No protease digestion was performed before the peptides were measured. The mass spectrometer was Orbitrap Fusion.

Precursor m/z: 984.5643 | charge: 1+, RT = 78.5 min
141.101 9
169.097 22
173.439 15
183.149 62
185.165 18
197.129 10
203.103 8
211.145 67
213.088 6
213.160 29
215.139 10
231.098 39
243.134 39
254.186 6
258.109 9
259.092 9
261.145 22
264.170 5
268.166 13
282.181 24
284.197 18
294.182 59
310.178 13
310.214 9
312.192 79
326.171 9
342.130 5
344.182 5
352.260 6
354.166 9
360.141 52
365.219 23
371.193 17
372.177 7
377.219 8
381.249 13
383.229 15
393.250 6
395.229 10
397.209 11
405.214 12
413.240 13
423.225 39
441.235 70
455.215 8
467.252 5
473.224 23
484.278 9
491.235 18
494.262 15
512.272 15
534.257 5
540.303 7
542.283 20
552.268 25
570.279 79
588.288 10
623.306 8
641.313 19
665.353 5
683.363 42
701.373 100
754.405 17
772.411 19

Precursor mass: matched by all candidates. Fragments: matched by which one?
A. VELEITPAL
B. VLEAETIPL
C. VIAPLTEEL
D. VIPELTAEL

The answer is C. Number of matched b and y ions: 0 for A, 4 for B, 7 for C and 4 for D.

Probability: 99%
Annotation: 261.145 (y2), 491.235 (y4), 701.373 (y6), 772.411 (y7), 213.160 (b2), 284.197 (b3), 381.249 (b4), 243.134 (y2-H2O), 372.177 (y3-H2O), 473.224 (y4-H2O), 683.363 (y6-H2O), 754.405 (y7-H2O), 185.165 (a2), 282.181 (internal IAP), 294.182 (internal PLT-H2O), 312.192 (internal PLT), 326.171 (internal LTE-H2O), 342.130 (internal TEE-H2O), 344.182 (internal LTE), 360.141 (internal TEE), 383.229 (internal APLT), 441.235 (internal PLTE), 570.279 (internal PLTEE)